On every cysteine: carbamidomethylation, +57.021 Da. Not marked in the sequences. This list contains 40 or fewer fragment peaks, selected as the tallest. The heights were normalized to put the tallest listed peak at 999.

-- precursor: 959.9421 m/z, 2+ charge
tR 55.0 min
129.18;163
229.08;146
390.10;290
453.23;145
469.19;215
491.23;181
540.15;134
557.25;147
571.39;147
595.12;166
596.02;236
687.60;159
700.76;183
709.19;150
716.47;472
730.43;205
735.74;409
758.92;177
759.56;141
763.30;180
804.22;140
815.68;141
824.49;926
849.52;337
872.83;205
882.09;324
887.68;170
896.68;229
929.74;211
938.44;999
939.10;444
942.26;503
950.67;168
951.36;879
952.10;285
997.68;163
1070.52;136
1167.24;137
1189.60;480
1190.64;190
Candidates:
#1 [Carbamyl]-IDTDGNAPKDNPFTGGEK, probability 0.75
Peaks accounted for: 938.44: b9-NH3 | 824.49: y16^2 | 951.36: p-H2O^2 | 1189.60: y11 | 716.47: y14^2 | 735.74: y7 | 849.52: y8 | 882.09: y17^2 | 390.10: y4 | 730.43: b7 | 1190.64: y11+i | 491.23: y5 | 129.18: a1 or y1-H2O | 815.68: y16-H2O^2 | 1070.52: b10

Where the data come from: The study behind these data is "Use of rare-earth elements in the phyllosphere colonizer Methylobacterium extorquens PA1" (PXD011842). The biological source of the sample is Methylorubrum extorquens PA1. Sample conditions: strain: PA1; material: bacterial cells; setting: in planta (Arabidopsis thaliana phyllosphere). Proteolysis was carried out with trypsin. Data were collected with HCD fragmentation on Orbitrap Fusion. Low-resolution MS/MS; allow 0.5 m/z on fragment masses.